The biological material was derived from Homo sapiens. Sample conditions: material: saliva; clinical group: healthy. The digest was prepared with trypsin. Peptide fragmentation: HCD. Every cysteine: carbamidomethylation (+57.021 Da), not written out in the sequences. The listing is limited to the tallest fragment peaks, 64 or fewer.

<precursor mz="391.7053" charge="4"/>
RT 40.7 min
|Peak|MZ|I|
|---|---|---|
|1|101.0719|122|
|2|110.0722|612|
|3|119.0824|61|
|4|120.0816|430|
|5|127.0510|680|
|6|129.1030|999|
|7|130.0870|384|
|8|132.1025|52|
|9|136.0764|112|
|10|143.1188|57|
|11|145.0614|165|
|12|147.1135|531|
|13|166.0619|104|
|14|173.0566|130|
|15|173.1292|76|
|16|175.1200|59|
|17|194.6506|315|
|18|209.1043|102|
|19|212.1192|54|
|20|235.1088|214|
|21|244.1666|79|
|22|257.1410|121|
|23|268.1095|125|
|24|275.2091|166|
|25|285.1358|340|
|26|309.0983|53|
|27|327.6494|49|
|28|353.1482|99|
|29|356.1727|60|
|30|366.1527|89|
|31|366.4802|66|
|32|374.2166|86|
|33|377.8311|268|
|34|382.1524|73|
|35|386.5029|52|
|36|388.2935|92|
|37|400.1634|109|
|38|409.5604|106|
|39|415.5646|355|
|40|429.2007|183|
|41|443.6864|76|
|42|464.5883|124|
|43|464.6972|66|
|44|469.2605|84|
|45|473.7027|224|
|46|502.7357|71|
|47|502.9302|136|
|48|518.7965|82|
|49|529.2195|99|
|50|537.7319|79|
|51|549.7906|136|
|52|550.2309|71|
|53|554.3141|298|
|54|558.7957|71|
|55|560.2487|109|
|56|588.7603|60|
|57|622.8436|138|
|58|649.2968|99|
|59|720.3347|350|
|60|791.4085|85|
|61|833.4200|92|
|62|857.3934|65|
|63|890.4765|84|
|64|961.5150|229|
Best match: GN[+0.9840]FHAVYRDDLKK (0.99)
Mods: deamidation on N2
Calculated monoisotopic mass: 1562.7841 Da
Precursor mass error: +5.1 ppm
Observed mass: 1562.792 Da
Residues the ladder does not order: Y7-D10
Identified fragments: 129.1030 [y(1)-H2O]; 110.0722 [imm. H]; 147.1135 [y(1)]; 120.0816 [imm. F]; 130.0870 [y(1)-NH3]; 415.5646 [y(10) 3+]; 194.6506 [y(3) 2+]; 554.3141 [y(9) 2+]; 275.2091 [y(2)]; 145.0614 [a(2)]; 622.8436 [y(10) 2+]; 502.9302 [y(12) 3+]; 173.0566 [b(2)]; 464.5883 [y(11) 3+]; 136.0764 [imm. Y]; 400.1634 [int N[+0.9840]FH]; 388.2935 [y(3)]; 469.2605 [y(7) 2+]; 518.7965 [y(8) 2+]; 550.2309 [int YRDD]; 588.7603 [b(10) 2+]; 356.1727 [int FHA]